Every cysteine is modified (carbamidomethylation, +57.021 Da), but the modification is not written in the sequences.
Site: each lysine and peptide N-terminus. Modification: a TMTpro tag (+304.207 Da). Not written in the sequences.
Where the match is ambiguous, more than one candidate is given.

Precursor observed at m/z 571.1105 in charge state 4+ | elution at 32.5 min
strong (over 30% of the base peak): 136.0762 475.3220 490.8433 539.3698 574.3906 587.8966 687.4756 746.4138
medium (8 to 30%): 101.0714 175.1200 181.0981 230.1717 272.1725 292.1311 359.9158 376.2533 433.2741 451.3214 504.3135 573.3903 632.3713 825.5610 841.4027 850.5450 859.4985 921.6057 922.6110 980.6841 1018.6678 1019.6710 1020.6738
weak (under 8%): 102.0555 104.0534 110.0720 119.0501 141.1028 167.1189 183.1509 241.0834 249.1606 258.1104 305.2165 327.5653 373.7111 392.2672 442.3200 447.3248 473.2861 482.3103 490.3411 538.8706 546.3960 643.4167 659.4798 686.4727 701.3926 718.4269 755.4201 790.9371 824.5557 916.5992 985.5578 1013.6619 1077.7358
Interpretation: AVVIYQEPPPKK
Reliability: 0.99
PTMs: only the fixed ones | Matched intensity: 65% | Backbone bonds with an ion: 10 of 11 | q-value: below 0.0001 | Source protein: Long-chain-fatty-acid--CoA ligase ACSBG1 (Acsbg1, Q99PU5) | Residues: 228-239 | Organism: Mus musculus | Residues whose order the peaks leave open: Q6-E7
Assigned peaks: 574.3906 -> b(3); 136.0762 -> immonium Y; 687.4756 -> b(4); 587.8966 -> y(5)++; 539.3698 -> y(4)++; 475.3220 -> b(2); 490.8433 -> y(3)++; 359.9158 -> y(4)+++; 376.2533 -> b(1); 451.3214 -> y(1); 101.0714 -> immonium Q; 292.1311 -> internal YQ; 850.5450 -> b(5); 980.6841 -> y(3); 442.3200 -> y(2)++; 258.1104 -> internal QE; 305.2165 -> whole tag; 643.4167 -> y(6)-H2O++; 392.2672 -> y(5)+++; 659.4798 -> a(4); 327.5653 -> y(3)+++; 546.3960 -> a(3); 447.3248 -> a(2); 102.0555 -> immonium E; 1077.7358 -> y(4)

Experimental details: Biological source: Mus musculus. The sample: material: medial prefrontal cortex. Protease used: trypsin. What were the spectra measured on? Orbitrap Fusion Lumos.